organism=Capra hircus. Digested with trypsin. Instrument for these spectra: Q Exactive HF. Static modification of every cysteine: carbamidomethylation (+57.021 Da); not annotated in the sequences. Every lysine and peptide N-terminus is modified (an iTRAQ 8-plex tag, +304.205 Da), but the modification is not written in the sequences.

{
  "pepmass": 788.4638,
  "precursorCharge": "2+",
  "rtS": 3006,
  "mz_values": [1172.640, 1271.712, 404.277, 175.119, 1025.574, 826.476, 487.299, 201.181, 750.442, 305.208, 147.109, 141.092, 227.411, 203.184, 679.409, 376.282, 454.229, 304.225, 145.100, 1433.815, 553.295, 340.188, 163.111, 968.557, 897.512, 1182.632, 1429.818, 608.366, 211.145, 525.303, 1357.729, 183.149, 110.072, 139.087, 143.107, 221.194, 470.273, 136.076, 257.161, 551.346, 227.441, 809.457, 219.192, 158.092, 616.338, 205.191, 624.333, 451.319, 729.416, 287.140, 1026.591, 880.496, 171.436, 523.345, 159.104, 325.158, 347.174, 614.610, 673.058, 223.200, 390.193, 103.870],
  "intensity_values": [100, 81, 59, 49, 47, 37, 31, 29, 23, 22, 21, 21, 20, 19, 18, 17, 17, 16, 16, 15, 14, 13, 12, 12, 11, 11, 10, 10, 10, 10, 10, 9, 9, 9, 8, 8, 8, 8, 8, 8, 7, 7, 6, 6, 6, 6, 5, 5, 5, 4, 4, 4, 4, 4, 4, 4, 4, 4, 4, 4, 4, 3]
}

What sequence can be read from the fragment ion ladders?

Precursor m/z 788.4638 at 2+ works out to 1574.913 Da neutral mass.

The y ladder begins at 19.018 (water plus a proton) and is read from the C-terminus:
y1 175.119: +156.101 = R
y(n) 487.299: +312.180 = unidentified residues
y(n) 616.338: +129.039 = E
y(n) 729.416: +113.078 = L/I
y(n) 826.476: +97.060 = P
y(n) 897.512: +71.036 = A
y(n) 968.557: +71.045 = A
y(n) 1025.574: +57.017 = G
y(n) 1172.640: +147.066 = F
Delta mass, final y ion to intact peptide (MH+): 403.28 = V with the terminal +304.21

We read the b series from the N-terminus, starting from a proton (1.007):
b1 404.277: +403.270 = V with the terminal +304.21
b2 551.346: +147.069 = F
b3 608.366: +57.020 = G
b4 679.409: +71.043 = A
b5 750.442: +71.033 = A

The steps fix VFGAAPLE[312.180 Da]R, where a mass stands for residues that they leave open. Mass does not tell L from I, so L stands for either.

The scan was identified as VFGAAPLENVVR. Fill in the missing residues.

312.180 Da is NVV, whose residues add up to 312.180.
The whole peptide comes to 1574.909 Da, against 1574.913 measured.

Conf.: confident
Annotation:
158.092: y1-17
175.119: y1
183.149: int PL-28
211.145: int PL
257.161: y2-17
340.188: int PLE
376.282: a1
404.277: b1
454.229: int PLEN
470.273: y4-17
487.299: y4
523.345: a2
551.346: b2
553.295: int PLENV
608.366: b3
616.338: y5
679.409: b4
729.416: y6
750.442: b5
809.457: y7-17
826.476: y7
880.496: y8-17
897.512: y8
968.557: y9
1025.574: y10
1172.640: y11